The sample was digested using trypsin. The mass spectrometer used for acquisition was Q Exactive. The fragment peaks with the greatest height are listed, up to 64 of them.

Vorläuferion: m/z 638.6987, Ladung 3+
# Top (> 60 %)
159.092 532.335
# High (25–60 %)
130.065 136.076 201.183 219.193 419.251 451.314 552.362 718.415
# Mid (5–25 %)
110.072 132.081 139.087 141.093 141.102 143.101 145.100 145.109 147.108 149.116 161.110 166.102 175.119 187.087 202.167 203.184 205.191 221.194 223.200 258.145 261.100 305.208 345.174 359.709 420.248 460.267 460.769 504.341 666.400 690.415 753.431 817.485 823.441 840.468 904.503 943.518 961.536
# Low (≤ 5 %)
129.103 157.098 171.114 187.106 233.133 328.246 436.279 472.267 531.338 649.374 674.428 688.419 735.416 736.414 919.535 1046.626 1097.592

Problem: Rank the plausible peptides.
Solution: [iTRAQ8plex]-NIWVSGLSSNTK[iTRAQ8plex] (confidence 0.99)

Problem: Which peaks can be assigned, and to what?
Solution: 451.314 y1, 552.362 y2, 666.400 y3, 753.431 y4, 840.468 y5, 1097.592 y8, 419.251 b1, 532.335 b2, 718.415 b3, 817.485 b4, 904.503 b5, 961.536 b6, 649.374 y3-NH3, 735.416 y4-H2O, 736.414 y4-NH3, 823.441 y5-NH3, 943.518 b6-H2O, 504.341 a2, 690.415 a3, 187.106 internal VS, 258.145 internal SGL, 345.174 internal SGLS, 159.092 immonium W, 305.208 whole tag